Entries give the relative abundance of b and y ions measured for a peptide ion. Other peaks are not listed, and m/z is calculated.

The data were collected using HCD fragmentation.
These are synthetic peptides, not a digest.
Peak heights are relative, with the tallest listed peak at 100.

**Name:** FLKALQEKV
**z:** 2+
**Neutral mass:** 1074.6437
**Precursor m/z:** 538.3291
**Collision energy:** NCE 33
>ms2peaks
118.0863  6 y1;
246.1812  31 y2;
261.1598  20 b2;
375.2238  14 y3;
389.2547  5 b3;
408.2529  48 y7 2+;
460.2918  25 b4;
464.7949  17 y8 2+;
479.7896  3 b8 2+;
503.2824  13 y4;
573.3759  12 b5;
616.3665  29 y5;
687.4036  60 y6;
701.4344  13 b6;
815.4985  100 y7;
830.4771  15 b7;
928.5826  11 y8;
958.5720  2 b8
$$$$

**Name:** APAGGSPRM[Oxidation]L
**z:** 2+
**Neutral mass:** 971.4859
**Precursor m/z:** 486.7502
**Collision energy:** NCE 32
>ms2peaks
169.0972  69 b2;
240.1343  11 b3;
279.1373  1 y2;
297.1557  5 b4;
354.1772  1 b5;
402.7053  1 y8 2+;
441.2092  1 b6;
451.2317  89 y9 2+;
532.2912  16 y4;
619.3232  7 y5;
676.3447  16 y6;
733.3661  88 y7;
804.4033  100 y8;
901.4560  5 y9
$$$$

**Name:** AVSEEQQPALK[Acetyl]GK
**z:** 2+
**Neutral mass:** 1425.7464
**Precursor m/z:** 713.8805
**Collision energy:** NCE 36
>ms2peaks
147.1128  3 y1;
171.1128  22 b2;
204.1343  20 y2;
258.1448  7 b3;
328.2105  2 y6 2+;
374.2398  41 y3;
487.3239  20 y4;
516.2300  3 b5;
558.3610  8 y5;
644.2886  2 b6;
655.4138  100 y6;
772.3472  2 b7;
783.4723  5 y7;
911.5309  5 y8;
1040.5735  7 y9;
1053.5211  1 b10;
1169.6161  2 y10;
1256.6481  7 y11
$$$$

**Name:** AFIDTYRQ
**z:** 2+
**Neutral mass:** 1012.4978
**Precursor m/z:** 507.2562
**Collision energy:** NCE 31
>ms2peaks
147.0764  3 y1;
219.1128  50 b2;
303.1775  3 y2;
332.1969  3 b3;
398.2034  3 y6 2+;
447.2238  1 b4;
466.2408  10 y3;
471.7376  1 y7 2+;
567.2885  37 y4;
682.3155  100 y5;
795.3995  84 y6;
867.4359  2 b7;
942.4680  3 y7
$$$$

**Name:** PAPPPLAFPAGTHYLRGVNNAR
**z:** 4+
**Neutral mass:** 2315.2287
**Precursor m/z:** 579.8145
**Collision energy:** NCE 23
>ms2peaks
169.0972  15 b2;
363.2027  4 b4;
509.2709  83 y14 3+;
558.2938  23 y15 3+;
573.3395  9 b6;
581.9728  2 y16 3+;
600.3232  2 y10 2+;
644.3766  49 b7;
650.8471  2 y11 2+;
652.0184  9 y18 3+;
679.3578  13 y12 2+;
684.3693  28 y19 3+;
714.8763  13 y13 2+;
716.7202  49 y20 3+;
740.3992  4 y21 3+;
763.4028  100 y14 2+;
791.4450  21 b8;
836.9370  9 y15 2+;
872.4555  4 y16 2+
$$$$

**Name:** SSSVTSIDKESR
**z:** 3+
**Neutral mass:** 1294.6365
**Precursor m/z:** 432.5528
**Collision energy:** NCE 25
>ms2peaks
175.0713  20 b2;
260.1479  1 y4 2+;
262.1510  7 y2;
317.6614  1 y5 2+;
374.2034  2 y6 2+;
391.1936  3 y3;
417.7194  9 y7 2+;
468.2433  44 y8 2+;
517.7775  21 y9 2+;
519.2885  5 y4;
561.2935  100 y10 2+;
604.8095  24 y11 2+;
634.3155  8 y5;
747.3995  3 y6;
834.4316  6 y7;
935.4792  9 y8
$$$$

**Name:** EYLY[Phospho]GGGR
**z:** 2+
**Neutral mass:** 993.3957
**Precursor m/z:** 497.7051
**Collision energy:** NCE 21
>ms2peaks
232.1404  1 y2;
289.1619  4 y3;
293.1132  10 b2;
346.1833  34 y4;
351.6522  100 y6 2+;
406.1973  2 b3;
433.1838  5 y7 2+;
589.2130  55 y5;
702.2971  27 y6
$$$$

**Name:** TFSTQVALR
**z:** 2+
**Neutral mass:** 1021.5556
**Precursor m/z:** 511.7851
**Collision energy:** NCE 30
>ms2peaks
175.1190  5 y1;
249.1234  19 b2;
288.2030  3 y2;
336.1554  3 b3;
359.2401  8 y3;
458.3085  12 y4;
586.3671  13 y5;
687.4148  17 y6;
774.4468  100 y7;
921.5153  3 y8
$$$$